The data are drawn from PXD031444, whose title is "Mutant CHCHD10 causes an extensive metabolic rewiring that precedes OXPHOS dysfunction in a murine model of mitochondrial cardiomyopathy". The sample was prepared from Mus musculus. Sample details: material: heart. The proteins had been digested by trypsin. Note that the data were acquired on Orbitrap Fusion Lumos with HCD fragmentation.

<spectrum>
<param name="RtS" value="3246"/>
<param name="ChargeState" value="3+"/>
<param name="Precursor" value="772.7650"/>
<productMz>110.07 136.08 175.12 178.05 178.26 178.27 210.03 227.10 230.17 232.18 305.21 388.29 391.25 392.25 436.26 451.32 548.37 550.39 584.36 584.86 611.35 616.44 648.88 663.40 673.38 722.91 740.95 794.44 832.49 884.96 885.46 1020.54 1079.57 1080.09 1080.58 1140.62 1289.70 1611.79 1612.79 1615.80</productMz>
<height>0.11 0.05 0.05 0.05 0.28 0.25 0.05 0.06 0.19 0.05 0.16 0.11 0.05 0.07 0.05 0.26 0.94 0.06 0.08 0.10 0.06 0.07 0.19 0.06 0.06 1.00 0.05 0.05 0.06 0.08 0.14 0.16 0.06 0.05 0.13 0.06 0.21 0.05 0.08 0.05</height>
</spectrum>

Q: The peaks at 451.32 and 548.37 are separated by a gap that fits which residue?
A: Between the peaks lies a gap of 97.05, matching proline (P), for which the residue mass is 97.05.

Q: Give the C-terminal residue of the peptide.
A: Lysine (K).

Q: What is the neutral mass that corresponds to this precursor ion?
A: Computed: 2315.273 Da. Method: (m/z − 1.00728) × 3.

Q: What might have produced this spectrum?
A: [+304.2071]-MK[+304.2071]GLEEPEMDPK[+304.2071] - 0.99

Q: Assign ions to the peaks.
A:
m/z 451.32: y1
m/z 548.37: y2
m/z 663.40: y3
m/z 794.44: y4
m/z 1020.54: y6
m/z 436.26: b1
m/z 584.36: b5^2
m/z 648.88: b6^2
m/z 884.96: b10^2
m/z 305.21: tag ion
m/z 584.86: b5^2 13C
m/z 885.46: b10^2 13C

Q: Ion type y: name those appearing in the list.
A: y1, y2, y3, y4 and y6.

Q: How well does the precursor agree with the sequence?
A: The m/z should be 772.7635 in theory, so the error is +1.9 ppm.

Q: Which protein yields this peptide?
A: Heterogeneous nuclear ribonucleoprotein U-like protein 2 (Hnrnpul2, Q00PI9), residues 493 to 504.